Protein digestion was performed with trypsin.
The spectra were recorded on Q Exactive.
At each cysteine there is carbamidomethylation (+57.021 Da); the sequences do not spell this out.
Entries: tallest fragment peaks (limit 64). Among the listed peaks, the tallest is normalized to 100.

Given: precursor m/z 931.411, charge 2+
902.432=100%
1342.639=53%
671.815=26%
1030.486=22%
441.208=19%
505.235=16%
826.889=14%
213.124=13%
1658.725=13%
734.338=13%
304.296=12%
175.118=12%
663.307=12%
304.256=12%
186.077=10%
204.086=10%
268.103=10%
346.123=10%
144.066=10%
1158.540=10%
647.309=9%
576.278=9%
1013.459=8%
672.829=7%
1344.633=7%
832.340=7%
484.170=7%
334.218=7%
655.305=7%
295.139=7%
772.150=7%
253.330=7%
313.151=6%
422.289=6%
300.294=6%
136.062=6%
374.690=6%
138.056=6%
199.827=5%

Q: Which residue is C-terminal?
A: Arginine (R).

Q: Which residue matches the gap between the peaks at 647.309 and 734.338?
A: Observed 87.029, residue mass 87.032, matched to serine (S).

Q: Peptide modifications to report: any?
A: Negative.

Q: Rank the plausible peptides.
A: SSSEEPSQQPASAAGGTDR (prob. 0.99)

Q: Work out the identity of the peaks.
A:
902.432 → y10
1342.639 → y14
671.815 → y14 2+
1030.486 → y11
441.208 → internal PSQQ
505.235 → y5
734.338 → y8
175.118 → y1
663.307 → y14-NH3 2+
346.123 → internal SEE
1158.540 → y12
647.309 → y7
576.278 → y6
1013.459 → y11-NH3
832.340 → b8
295.139 → internal PSQ-H2O
313.151 → internal PSQ